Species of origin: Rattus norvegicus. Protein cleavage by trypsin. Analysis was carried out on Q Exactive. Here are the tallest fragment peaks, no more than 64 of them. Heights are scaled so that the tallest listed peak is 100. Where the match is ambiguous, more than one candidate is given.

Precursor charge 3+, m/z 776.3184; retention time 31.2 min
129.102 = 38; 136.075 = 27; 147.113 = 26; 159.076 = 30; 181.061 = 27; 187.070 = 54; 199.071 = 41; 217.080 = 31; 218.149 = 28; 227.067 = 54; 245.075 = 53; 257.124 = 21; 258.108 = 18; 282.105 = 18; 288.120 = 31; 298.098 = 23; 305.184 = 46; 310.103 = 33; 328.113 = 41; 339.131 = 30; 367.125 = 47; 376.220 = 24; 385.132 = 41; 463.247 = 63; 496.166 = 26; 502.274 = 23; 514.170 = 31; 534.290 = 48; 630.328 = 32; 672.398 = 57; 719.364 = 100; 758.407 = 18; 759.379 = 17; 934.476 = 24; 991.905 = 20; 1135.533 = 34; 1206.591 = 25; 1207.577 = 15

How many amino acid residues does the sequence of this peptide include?
22 residues in total.

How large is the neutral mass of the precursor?
Result 2325.933 Da; calc: (m/z − 1.00728) × 3.

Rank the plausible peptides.
EDTGEYEC(cam)HASNSQGQASASAK (confidence 0.99)

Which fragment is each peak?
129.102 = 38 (y1-H2O+); 136.075 = 27 (Y immonium); 147.113 = 26 (y1+); 159.076 = 30 (TG internal); 181.061 = 27 (?); 187.070 = 54 (GE internal); 199.071 = 41 (?); 217.080 = 31 (a2+); 218.149 = 28 (y2+); 227.067 = 54 (b2-H2O+); 245.075 = 53 (b2+); 257.124 = 21 (GQA internal); 258.108 = 18 (?); 282.105 = 18 (?); 288.120 = 31 (TGE internal); 298.098 = 23 (C(cam)H internal); 305.184 = 46 (y3+); 310.103 = 33 (?); 328.113 = 41 (b3-H2O+); 339.131 = 30 (?); 367.125 = 47 (?); 376.220 = 24 (y4+); 385.132 = 41 (b4-H2O+); 463.247 = 63 (y5+); 496.166 = 26 (?); 502.274 = 23 (?); 514.170 = 31 (b5-H2O+); 534.290 = 48 (y6+); 630.328 = 32 (?); 672.398 = 57 (?); 719.364 = 100 (y8+); 758.407 = 18 (?); 759.379 = 17 (?); 934.476 = 24 (y10+); 991.905 = 20 (?); 1135.533 = 34 (y12+); 1206.591 = 25 (y13+); 1207.577 = 15 (?)

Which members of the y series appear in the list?
y1, y2, y3, y4, y5, y6, y8, y10, y12 and y13.

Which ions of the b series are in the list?
b2.

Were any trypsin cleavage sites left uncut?
No missed cleavages.

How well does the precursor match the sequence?
The error is -3.0 ppm relative to the theoretical m/z of 776.3207.